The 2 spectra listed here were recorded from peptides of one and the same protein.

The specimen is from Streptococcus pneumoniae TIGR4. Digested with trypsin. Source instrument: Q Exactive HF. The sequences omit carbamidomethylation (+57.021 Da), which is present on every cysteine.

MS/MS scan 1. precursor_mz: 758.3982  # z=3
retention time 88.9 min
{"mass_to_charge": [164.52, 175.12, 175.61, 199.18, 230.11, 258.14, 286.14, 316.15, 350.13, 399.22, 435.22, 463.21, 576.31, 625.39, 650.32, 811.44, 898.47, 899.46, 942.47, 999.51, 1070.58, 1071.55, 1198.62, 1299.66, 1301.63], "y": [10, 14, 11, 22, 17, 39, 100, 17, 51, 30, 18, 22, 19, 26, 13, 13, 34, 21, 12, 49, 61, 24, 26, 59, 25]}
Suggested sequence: DGILLSDFITQATSGEHTIVR (99%)
Annotation:
y1 175.12
y5 625.39
y7 811.44
y8 898.47
y9 999.51
y10 1070.58
y11 1198.62
y12 1299.66
b3 286.14
b4 399.22
a3 258.14
int TQ 230.11
int LSD 316.15
int SDF 350.13

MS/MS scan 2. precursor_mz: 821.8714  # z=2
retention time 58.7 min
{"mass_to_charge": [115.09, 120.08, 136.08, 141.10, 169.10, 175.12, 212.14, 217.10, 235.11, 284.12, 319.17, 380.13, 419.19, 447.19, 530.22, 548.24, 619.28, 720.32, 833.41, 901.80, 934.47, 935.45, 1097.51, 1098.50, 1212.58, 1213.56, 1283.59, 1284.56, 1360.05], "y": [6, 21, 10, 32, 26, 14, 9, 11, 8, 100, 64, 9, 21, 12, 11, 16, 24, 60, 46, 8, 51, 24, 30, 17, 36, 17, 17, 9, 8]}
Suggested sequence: FDPADYTLTANDGSR (99%)
Annotation:
y1 175.12
y3 319.17
y5 548.24
y6 619.28
y7 720.32
y8 833.41
y9 934.47
y10 1097.51
y12 1283.59
a2 235.11
int PA-CO 141.10
int PA 169.10
int DPA 284.12
int PADY 447.19
imm F 120.08
imm Y 136.08

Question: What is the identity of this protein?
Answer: Cell wall surface anchor family protein (SP_0462, A0A0H2UNT6).

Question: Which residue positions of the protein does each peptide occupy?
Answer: DGILLSDFITQATSGEHTIVR (422-442), FDPADYTLTANDGSR (616-630).

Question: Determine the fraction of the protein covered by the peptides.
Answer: The peptides include 36 of the 893 residues of the protein (4%).